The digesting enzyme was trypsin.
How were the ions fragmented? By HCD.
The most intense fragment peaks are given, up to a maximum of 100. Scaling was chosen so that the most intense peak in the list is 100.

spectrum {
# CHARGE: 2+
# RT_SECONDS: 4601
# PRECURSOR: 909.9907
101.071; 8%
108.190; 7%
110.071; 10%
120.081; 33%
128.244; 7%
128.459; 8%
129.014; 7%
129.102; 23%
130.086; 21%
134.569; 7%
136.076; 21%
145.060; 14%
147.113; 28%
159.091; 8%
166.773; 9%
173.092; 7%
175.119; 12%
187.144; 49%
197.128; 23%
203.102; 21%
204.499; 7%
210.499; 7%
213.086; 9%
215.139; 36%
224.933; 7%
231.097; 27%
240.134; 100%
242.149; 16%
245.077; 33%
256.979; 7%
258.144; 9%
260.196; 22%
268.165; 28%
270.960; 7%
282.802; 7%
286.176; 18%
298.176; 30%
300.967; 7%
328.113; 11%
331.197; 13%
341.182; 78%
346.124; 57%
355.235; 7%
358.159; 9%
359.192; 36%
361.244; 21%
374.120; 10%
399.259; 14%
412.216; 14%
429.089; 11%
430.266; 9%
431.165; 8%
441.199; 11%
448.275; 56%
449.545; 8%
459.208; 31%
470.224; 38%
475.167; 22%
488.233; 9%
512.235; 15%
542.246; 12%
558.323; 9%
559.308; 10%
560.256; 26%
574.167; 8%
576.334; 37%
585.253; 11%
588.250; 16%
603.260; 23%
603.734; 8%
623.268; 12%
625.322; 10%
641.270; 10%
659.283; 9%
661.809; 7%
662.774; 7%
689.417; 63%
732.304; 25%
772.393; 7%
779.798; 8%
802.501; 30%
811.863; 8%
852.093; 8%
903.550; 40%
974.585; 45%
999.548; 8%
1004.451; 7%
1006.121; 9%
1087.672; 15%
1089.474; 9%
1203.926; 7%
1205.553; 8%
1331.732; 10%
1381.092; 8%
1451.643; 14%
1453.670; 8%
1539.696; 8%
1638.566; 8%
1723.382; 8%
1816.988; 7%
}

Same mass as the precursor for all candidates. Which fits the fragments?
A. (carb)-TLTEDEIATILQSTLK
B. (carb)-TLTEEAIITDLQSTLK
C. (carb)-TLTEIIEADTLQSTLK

A; (carb)-TLTEDEIATILQSTLK.

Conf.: high
Fragment annotation: 101.071 [imm. Q] | 129.102 [y1-H2O+] | 130.086 [y1-NH3+] | 145.060 [b1+] | 147.113 [y1+] | 173.092 [internal AT] | 187.144 [internal LT-CO] | 197.128 [internal LT-H2O] | 203.102 [internal TE-CO] | 213.086 [internal TE-H2O] | 215.139 [internal LT] | 231.097 [internal TE] | 240.134 [b2-H2O+] | 242.149 [internal LQ] | 245.077 [internal ED] | 258.144 [b2+] | 260.196 [y2+] | 268.165 [internal IAT-H2O] | 286.176 [internal IAT] | 328.113 [internal TED-H2O] | 331.197 [a3+] | 341.182 [b3-H2O+] | 346.124 [internal TED] | 355.235 [internal ILQ] | 358.159 [internal DEI] | 359.192 [b3+] | 361.244 [y3+] | 374.120 [internal EDE] | 399.259 [internal IATI] | 430.266 [y4-H2O+] | 448.275 [y4+] | 459.208 [internal LTED] | 470.224 [b4-H2O+] | 475.167 [internal TEDE] | 488.233 [b4+] | 558.323 [y5-H2O+] | 559.308 [y5-NH3+] | 576.334 [y5+] | 585.253 [b5-H2O+] | 603.260 [b5+] | 689.417 [y6+] | 732.304 [b6+] | 802.501 [y7+] | 903.550 [y8+] | 974.585 [y9+] | 1087.672 [y10+] | 1331.732 [y12+]